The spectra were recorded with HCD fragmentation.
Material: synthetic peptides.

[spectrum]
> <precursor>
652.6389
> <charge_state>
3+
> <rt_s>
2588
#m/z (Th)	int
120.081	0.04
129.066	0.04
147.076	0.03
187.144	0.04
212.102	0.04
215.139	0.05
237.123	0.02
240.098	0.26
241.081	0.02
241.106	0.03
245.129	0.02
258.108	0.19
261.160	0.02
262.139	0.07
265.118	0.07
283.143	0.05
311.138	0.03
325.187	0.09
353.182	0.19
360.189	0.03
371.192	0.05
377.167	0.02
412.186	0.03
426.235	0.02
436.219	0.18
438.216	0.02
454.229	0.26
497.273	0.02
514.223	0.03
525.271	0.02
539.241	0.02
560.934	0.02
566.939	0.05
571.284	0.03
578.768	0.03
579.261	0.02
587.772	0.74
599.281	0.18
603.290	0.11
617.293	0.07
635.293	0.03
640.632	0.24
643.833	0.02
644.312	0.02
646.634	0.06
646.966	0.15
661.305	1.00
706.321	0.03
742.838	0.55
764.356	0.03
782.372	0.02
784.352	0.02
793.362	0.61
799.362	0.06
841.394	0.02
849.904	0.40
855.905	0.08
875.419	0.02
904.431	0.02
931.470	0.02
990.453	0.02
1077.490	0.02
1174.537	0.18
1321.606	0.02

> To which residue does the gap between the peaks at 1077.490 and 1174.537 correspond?
The gap equals 97.047 and corresponds to proline (P), which has a residue mass of 97.053.

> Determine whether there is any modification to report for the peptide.
No modifications to list.

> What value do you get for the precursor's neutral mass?
1954.895 Da, obtained as 3 × (m/z − 1.00728).

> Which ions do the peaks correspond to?
262.139 -> y2 +DK, 377.167 -> y3 +D, 514.223 -> y4 +H, 875.419 -> y7 +TLF, 438.216 -> y7^2+, 990.453 -> y8 +D, 1077.490 -> y9 +S, 539.241 -> y9^2+, 1174.537 -> y10 +P, 587.772 -> y10^2+, 1321.606 -> y11 +F, 742.838 -> y12^2+ +Y, 793.362 -> y13^2+ +T, 849.904 -> y14^2+ +L, 566.939 -> y14^3+, 258.108 -> b2 +EQ, 371.192 -> b3 +L, 782.372 -> b6 +TYF, 578.768 -> y10-18^2+, 579.261 -> y10-17^2+, 784.352 -> y13-18^2+, 841.394 -> y14-17^2+, 240.098 -> b2-18, 241.081 -> b2-17, 353.182 -> b3-18, 454.229 -> b4-18, 617.293 -> b5-18, 764.356 -> b6-18, 646.634 -> parent-18^3+, 646.966 -> parent-17^3+, 187.144 -> int LT-28, 215.139 -> int LT, 237.123 -> int TY-28, 245.129 -> int FP, 261.160 -> int LF, 265.118 -> int TY, 283.143 -> int YF-28, 311.138 -> int YF, 412.186 -> int TYF, 525.271 -> int LTYF, 120.081 -> imm F

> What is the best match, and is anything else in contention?
EQLTYFPSDTLFHDDK
P(correct): 0.99
Lower-ranked matches: none in contention